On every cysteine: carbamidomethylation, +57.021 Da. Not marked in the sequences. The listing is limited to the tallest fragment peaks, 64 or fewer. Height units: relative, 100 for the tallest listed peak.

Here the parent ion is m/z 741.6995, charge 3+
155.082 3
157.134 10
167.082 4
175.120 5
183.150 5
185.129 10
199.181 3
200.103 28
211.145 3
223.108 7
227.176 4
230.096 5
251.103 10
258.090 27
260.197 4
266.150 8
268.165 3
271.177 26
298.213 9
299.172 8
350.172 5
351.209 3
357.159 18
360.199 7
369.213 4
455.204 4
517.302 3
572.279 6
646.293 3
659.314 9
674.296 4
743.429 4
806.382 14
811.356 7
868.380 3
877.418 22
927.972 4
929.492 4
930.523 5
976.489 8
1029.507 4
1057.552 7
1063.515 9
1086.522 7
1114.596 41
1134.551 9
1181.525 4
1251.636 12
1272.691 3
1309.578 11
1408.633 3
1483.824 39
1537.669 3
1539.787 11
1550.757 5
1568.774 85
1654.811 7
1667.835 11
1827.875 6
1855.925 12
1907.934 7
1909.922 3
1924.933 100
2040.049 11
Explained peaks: 260.20 -> y2 +LK, 517.30 -> y4 +EQ, 1057.55 -> y9, 1251.64 -> y11 +HG, 1568.77 -> y14 +PGY, 1667.84 -> y15 +V, 1827.88 -> y16 +C, 1924.93 -> y17 +P, 200.10 -> b3 +AAG, 299.17 -> b4 +V, 1550.76 -> y14-H2O, 271.18 -> a4, 155.08 -> internal PG, 230.10 -> internal PC-CO, 258.09 -> internal PC, 357.16 -> internal VPC, 455.20 -> internal PGYH, 674.30 -> internal PCVPGY
Candidate sequences:
- AAGVPCVPGYHGPEQSVEQLK: 0.99
Formula: C97H151N27O31S; Precursor error: -1.0 ppm; Explained intensity: 49%; Backbone bonds with an ion: 9 of 20; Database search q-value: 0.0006; Termini: one end was not made by the enzyme; Residues the ladder does not order: A1-G3, P8-Y10, H11-G12, P13-V17, E18-Q19, L20-K21

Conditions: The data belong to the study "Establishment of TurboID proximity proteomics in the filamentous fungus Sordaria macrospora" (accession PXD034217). This sample is of Sordaria macrospora origin. Conditions of this sample: material: mycelium; medium: Sordaria Westergaard's medium with 50 nM biotin and 40 mg/L arginine; time: 4 days growth; treatment: biotin boost 10 µM, 30 min; extract: biotin affinity purification (Strep-Tactin). Protease: trypsin. Acquisition instrument: Q Exactive HF. Charge deconvolution was applied to those fragments whose charge was readable.